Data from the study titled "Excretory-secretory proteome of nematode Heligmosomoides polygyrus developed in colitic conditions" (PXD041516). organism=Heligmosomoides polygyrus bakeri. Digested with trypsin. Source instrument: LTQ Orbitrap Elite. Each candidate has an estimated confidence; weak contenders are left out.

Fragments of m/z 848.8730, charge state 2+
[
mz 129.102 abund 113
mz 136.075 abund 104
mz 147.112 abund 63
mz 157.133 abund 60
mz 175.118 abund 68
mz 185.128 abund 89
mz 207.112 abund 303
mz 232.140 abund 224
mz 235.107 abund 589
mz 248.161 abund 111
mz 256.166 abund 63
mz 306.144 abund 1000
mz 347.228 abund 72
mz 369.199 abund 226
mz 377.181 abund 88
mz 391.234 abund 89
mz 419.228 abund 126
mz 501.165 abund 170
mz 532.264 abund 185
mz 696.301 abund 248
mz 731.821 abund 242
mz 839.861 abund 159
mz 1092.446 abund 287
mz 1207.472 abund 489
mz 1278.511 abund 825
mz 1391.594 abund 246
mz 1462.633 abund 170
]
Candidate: AYALADNDW[+15.9949]EYHGR
ID confidence: favoured, 70%
Next best: something unlisted - outside chance, 30%
Neutral mass: 1695.731 Da
Peak annotations: 175.118 (y1 +R), 232.140 (y2 +G), 369.199 (y3 +H), 532.264 (y4 +Y), 1092.446 (y8), 1207.472 (y9 +D), 1278.511 (y10 +A), 1391.594 (y11 +L), 696.301 (y11(2+)), 1462.633 (y12 +A), 731.821 (y12(2+)), 235.107 (b2 +AY), 306.144 (b3 +A), 419.228 (b4 +L), 207.112 (a2), 391.234 (a4), 839.861 (precursor-18(2+)), 157.133 (internal AL-28), 185.128 (internal AL), 256.166 (internal ALA), 136.075 (imm(Y))